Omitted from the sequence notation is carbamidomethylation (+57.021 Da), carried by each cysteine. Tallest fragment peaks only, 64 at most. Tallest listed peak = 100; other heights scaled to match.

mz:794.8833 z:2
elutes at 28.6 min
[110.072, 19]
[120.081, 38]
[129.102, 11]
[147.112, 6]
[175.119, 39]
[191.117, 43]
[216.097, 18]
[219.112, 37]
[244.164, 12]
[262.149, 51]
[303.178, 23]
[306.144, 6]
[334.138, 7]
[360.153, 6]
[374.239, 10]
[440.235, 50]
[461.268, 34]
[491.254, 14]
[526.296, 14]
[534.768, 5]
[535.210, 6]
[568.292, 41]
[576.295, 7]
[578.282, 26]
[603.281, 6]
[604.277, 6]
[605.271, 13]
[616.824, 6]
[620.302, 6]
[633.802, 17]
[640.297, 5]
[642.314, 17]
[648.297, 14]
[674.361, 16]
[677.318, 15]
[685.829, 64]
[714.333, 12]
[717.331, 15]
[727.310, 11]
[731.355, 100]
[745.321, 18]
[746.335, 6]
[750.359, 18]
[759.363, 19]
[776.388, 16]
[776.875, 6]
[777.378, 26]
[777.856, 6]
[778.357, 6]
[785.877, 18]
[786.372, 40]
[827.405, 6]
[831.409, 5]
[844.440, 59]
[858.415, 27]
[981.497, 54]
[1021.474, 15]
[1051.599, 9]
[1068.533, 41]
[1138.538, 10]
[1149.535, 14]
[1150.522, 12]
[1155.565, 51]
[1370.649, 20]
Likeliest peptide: AFSQSSHLYQHQR (very high)
PTMs: none; Elemental formula: C69H101N23O21; Theoretical neutral mass: 1587.7542 Da; Share of listed intensity explained: 76%; From protein: Zinc finger protein 3 (ZNF3, P17036); Location: 348-360; Observed mass: 1587.752 Da; Order taken from the database: none
Peak labels:
imm(H)	110.072
imm(F)	120.081
y1	175.119
a2	191.117
int. SQ	216.097
b2	219.112
y2	303.178
b3	306.144
y3	440.235
y7²⁺	491.254
y8²⁺	534.768
y4	568.292
y9²⁺	578.282
y10-NH3²⁺	633.802
y10²⁺	642.314
y11-NH3²⁺	677.318
y11²⁺	685.829
y5-NH3	714.333
a7	717.331
b7-H2O	727.310
y5	731.355
b7	745.321
y12-H2O²⁺	750.359
y12²⁺	759.363
prec-H2O²⁺	785.877
prec-NH3²⁺	786.372
y6-NH3	827.405
y6	844.440
b8	858.415
y7	981.497
b9	1021.474
y8	1068.533
y9-NH3	1138.538
b10	1149.535
y9	1155.565
y11	1370.649

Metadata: Sample source (organism): Homo sapiens. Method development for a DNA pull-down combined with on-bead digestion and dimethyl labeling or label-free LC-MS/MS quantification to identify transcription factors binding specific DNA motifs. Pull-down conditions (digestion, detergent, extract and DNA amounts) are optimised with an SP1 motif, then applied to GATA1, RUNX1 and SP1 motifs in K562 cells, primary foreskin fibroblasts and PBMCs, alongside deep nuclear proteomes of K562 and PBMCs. Sample conditions: strain: K562; treatment: none (nuclear proteome); extract: nuclear extract, FASP digest; method: label-free, SAX fractionation; fraction: SAX pH 11. Peptides were generated by digestion with trypsin. MS/MS fragmentation: HCD.